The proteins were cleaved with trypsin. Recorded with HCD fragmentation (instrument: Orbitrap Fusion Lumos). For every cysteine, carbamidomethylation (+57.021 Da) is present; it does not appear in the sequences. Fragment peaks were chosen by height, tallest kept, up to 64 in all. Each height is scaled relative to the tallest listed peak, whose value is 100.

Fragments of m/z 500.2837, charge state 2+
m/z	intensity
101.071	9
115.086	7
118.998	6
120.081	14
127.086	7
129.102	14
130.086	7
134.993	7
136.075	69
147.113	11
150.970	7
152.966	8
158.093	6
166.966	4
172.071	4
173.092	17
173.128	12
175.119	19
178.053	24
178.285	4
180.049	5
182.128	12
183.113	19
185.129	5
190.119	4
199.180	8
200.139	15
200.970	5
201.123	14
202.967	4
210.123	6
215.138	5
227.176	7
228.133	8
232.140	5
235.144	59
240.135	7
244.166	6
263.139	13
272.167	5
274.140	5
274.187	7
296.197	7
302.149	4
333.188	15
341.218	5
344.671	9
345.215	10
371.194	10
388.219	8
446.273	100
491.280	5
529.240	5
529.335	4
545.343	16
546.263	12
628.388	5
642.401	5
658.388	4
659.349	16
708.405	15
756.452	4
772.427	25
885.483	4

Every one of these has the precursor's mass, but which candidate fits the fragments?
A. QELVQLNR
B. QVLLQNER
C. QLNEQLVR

B, namely QVLLQNER. Ion matches (b and y): 2 for A, 6 for B and 2 for C.

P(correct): 95%
Explained peaks: a1 at 101.071, y1-NH3 at 158.093, y1 at 175.119, a2 at 200.139, b2-H2O at 210.123, b2 at 228.133, b3 at 341.218, precursor-H2O++ at 491.280, y4-NH3 at 529.240, y4 at 546.263, y5 at 659.349, y6 at 772.427